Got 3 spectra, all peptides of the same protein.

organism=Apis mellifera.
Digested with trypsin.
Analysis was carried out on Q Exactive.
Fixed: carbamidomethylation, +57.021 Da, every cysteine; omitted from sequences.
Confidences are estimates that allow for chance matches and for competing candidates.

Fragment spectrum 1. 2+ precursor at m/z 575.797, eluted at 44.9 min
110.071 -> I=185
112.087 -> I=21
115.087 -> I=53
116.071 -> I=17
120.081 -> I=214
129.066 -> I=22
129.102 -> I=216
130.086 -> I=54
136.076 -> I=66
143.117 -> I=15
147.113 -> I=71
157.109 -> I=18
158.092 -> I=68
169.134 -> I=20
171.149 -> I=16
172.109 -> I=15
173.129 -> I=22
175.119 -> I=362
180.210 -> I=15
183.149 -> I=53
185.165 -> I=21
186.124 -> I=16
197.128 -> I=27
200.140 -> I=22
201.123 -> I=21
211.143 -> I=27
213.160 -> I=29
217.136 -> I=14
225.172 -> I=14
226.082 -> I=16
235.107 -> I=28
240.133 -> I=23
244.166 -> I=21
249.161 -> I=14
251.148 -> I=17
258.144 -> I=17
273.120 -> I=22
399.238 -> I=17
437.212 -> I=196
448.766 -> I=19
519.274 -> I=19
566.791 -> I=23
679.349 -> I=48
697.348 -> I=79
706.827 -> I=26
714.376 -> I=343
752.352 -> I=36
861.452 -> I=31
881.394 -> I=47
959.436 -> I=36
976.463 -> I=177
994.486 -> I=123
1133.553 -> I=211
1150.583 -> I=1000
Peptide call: RLELSDFDR
Assignment confidence: very high
Assignments:
112.087,Imm-R-NH3
120.081,Imm-F
157.109,y1-H2O
158.092,y1-NH3
173.129,LS-CO internal
175.119,y1
201.123,LS internal
273.120,y2-NH3
399.238,b3
437.212,y3
566.791,parent-H2O²⁺
697.348,b6-NH3
714.376,b6
752.352,y6
861.452,b7
881.394,y7
959.436,b8-NH3
976.463,b8
994.486,y8
1150.583,parent

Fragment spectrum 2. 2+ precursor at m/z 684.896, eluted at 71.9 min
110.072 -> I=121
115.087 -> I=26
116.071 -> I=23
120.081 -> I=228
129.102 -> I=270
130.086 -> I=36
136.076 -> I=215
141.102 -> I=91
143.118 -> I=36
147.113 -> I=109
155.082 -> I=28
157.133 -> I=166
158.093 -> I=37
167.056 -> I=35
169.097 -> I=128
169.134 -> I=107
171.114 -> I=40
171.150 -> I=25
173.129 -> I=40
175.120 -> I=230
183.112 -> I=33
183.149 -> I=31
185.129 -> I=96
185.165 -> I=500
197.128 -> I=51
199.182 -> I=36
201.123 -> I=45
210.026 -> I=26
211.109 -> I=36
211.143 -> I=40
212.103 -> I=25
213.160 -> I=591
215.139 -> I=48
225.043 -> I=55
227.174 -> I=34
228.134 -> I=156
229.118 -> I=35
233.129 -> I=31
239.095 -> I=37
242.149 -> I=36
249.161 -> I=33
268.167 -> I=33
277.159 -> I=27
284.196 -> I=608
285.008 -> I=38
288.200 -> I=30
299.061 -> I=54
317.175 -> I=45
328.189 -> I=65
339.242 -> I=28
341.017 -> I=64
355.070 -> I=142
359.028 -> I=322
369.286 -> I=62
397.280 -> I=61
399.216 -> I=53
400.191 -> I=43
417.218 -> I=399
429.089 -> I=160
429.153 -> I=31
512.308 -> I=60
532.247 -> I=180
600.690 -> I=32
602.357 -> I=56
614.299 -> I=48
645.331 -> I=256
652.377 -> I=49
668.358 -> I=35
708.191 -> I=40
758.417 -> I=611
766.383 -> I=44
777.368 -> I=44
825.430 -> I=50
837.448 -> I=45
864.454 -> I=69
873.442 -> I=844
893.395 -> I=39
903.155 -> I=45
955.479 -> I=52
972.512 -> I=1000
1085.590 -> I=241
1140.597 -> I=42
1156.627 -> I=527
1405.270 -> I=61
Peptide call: LVAIVDIIDQNR
Assignment confidence: very high
Assignments:
143.118,VA-CO internal
157.133,AI-CO internal
158.093,y1-NH3
171.114,VA internal
175.120,y1
185.129,AI internal
185.165,a2
199.182,II-CO internal
201.123,DI-CO internal
213.160,b2
227.174,II internal
229.118,DI internal
284.196,b3
328.189,IVD internal
369.286,a4
397.280,b4
400.191,y3-NH3
417.218,y3
532.247,y4
645.331,y5
758.417,y6
873.442,y7
955.479,y8-NH3
972.512,y8
1085.590,y9
1156.627,y10

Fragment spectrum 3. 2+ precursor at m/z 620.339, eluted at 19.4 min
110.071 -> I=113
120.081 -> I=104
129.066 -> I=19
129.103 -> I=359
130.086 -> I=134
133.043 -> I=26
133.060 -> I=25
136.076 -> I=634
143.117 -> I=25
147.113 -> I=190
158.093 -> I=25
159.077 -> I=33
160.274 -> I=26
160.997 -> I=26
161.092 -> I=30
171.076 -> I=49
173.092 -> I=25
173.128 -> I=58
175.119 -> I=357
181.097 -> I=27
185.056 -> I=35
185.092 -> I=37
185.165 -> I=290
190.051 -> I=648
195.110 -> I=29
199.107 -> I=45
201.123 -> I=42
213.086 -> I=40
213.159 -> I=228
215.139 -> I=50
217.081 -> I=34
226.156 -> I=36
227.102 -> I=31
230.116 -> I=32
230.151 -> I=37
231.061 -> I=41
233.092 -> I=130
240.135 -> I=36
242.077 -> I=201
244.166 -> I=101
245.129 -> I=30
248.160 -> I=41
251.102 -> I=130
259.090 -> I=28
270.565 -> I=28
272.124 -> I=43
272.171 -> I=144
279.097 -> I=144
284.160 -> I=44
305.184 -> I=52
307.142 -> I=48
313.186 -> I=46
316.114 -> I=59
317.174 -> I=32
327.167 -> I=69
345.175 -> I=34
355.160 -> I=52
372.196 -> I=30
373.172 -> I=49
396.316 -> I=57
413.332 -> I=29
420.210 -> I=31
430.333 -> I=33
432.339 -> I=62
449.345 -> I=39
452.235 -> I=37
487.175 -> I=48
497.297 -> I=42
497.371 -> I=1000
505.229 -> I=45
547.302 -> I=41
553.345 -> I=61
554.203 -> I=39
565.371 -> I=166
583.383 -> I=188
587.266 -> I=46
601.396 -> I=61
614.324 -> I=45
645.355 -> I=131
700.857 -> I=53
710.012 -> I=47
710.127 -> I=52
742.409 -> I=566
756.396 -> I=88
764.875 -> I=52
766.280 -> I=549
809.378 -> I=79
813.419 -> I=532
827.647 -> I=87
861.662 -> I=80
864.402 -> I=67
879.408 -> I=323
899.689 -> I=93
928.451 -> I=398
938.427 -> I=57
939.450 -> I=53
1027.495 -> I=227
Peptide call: VLVDGPSSNVPR
Assignment confidence: very high
Assignments:
158.093,y1-NH3
175.119,y1
185.165,a2
213.159,b2
272.171,y2
756.396,y7
813.419,y8
928.451,y9

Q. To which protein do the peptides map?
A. Large ribosomal subunit protein eL14 (LOC409290, A0A7M7GQD8).

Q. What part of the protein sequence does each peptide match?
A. LVAIVDIIDQNR (24-35), VLVDGPSSNVPR (36-47), RLELSDFDR (101-109).

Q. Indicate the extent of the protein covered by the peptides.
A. 22% of the protein: 33 of 149 residues.